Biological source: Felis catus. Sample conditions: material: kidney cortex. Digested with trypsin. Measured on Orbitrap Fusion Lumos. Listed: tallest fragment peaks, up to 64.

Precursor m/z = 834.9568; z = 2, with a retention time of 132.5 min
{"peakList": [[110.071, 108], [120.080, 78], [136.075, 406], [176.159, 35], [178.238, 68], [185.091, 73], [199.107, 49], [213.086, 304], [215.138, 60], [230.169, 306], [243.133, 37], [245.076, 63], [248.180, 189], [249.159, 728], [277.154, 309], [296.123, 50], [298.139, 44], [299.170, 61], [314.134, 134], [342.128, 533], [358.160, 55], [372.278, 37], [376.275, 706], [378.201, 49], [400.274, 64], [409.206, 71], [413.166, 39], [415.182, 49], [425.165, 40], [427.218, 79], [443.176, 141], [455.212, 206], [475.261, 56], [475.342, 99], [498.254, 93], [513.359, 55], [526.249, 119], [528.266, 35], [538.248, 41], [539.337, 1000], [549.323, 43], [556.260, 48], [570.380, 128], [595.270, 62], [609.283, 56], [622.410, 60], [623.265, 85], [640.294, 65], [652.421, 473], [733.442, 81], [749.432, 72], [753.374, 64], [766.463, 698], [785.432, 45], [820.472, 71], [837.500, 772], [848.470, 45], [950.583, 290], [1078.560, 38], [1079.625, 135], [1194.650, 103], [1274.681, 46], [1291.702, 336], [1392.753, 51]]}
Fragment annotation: 136.075 is immonium Y; 185.091 is int PD-CO; 199.107 is int TP; 213.086 is int PD; 215.138 is int IT; 230.169 is intact tag; 243.133 is int EL; 245.076 is int DE; 249.159 is a2; 277.154 is b2; 296.123 is int TPD-H2O; 299.170 is int LAN; 314.134 is int TPD; 342.128 is int PDE; 358.160 is int DEL; 376.275 is y1; 378.201 is b3; 427.218 is int ITPD; 443.176 is int TPDE; 455.212 is int PDEL; 526.249 is int PDELA; 539.337 is y2; 640.294 is int PDELAN; 652.421 is y3; 749.432 is y4-NH3; 766.463 is y4; 820.472 is y5-NH3; 837.500 is y5; 950.583 is y6; 1079.625 is y7; 1194.650 is y8; 1274.681 is y9-NH3; 1291.702 is y9; 1392.753 is y10
Suggested sequence: YITPDELANLYK[TMT6plex], almost certain
Calculated monoisotopic mass: 1667.8973 Da; Precursor error: +1.0 ppm; Share of listed intensity explained: 81%; From protein: phosphopyruvate hydratase (ENO1, A0ABI8AHC4); Location: 270-281; Protein's organism: Felis catus; Observed mass: 1667.899 Da